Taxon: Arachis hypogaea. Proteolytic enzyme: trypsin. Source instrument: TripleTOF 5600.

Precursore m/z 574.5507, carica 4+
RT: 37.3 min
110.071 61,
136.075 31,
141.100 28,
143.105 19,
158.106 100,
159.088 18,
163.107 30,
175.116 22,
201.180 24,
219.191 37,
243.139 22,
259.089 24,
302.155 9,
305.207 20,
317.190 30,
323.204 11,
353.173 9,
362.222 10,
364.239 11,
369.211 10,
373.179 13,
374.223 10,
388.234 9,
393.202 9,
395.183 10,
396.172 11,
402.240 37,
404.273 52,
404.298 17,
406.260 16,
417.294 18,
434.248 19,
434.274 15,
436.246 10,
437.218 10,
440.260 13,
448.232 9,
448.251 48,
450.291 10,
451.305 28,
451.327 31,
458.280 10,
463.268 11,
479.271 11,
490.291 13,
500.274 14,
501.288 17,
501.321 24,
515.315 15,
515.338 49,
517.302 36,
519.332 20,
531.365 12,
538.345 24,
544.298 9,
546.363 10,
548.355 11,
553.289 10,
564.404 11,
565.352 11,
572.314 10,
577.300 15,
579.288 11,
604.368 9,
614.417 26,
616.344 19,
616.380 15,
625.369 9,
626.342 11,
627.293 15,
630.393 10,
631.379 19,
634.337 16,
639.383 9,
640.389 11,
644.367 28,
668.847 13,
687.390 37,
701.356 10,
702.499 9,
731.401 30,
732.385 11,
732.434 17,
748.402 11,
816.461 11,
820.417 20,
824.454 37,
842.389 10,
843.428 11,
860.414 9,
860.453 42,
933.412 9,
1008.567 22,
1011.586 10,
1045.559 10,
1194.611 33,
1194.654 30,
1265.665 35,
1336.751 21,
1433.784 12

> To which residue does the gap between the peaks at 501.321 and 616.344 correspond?
Delta = 115.023; match: asparagine (N) with deamidation (residue mass 115.027).

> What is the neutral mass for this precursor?
From (m/z − 1.00728) × 4 we get 2294.174 Da.

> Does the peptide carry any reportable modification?
Yes. Modification entry: an iTRAQ 8-plex tag on the N-terminus and deamidation on N3.

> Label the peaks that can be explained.
  110.071 imm. H
  175.116 y1
  305.207 intact tag
  402.240 y3
  404.273 b1
  448.251 b6^2
  501.321 b2
  515.338 y4
  616.344 b3
  626.342 y5-H2O
  644.367 y5
  668.847 b11^2
  687.390 b4
  731.401 y6
  824.454 b5
  843.428 y7-NH3
  860.453 y7
  1008.567 b7
  1194.654 b9
  1265.665 b10
  1336.751 b11

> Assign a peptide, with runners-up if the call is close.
{"[iTRAQ8plex]-VPN[Deamidated]AHAIADAAVESEINLR": "98%"}